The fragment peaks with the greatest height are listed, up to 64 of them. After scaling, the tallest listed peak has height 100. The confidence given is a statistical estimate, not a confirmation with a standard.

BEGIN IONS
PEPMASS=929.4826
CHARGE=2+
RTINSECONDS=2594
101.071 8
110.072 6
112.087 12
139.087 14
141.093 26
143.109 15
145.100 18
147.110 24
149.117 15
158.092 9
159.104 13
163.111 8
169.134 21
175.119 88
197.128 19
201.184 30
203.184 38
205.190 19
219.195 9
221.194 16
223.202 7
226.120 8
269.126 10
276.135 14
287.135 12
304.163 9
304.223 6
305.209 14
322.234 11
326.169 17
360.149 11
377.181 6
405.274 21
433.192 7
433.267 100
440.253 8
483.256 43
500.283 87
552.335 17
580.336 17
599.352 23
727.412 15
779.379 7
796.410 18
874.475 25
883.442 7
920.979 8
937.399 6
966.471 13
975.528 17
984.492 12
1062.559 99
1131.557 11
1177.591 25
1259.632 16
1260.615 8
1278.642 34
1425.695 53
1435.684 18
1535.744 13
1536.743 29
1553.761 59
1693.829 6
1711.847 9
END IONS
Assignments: 101.071 [Q immonium], 112.087 [R-NH3 immonium], 158.092 [y1-NH3], 169.134 [int. VP-CO], 175.119 [y1], 197.128 [int. VP], 276.135 [int. FQ], 287.135 [y2-NH3], 304.163 [y2], 326.169 [int. PVE], 377.181 [int. TFQ], 405.274 [a1], 433.267 [b1], 483.256 [y4-NH3], 500.283 [y4], 552.335 [a2], 580.336 [b2], 599.352 [y5], 727.412 [y6], 779.379 [b4-NH3], 796.410 [b4], 874.475 [y7], 883.442 [b5], 920.979 [precursor-NH3^2], 966.471 [b6-H2O], 975.528 [y8], 984.492 [b6], 1062.559 [y9], 1131.557 [b7], 1177.591 [y10], 1259.632 [b8], 1260.615 [y11-H2O], 1278.642 [y11], 1425.695 [y12]
Putative peptide: [iTRAQ8plex]-QFTDSTFQVPVER (prob. 99%)
Mods: an iTRAQ 8-plex tag on the N-terminus | Elemental formula: C76[13C]7H128N21[15N]O26 | Theoretical neutral mass: 1856.9575 Da | Precursor error: -3.7 ppm | Share of listed intensity explained: 65% | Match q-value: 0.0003 | Precursor neutral mass: 1856.951 Da | Order not fixed by the main ion series: P10-V11

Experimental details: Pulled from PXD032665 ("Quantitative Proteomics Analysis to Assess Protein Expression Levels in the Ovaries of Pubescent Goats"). The specimen is from Capra hircus. Enzymatic digestion was performed using trypsin. The instrument in this experiment was Q Exactive HF.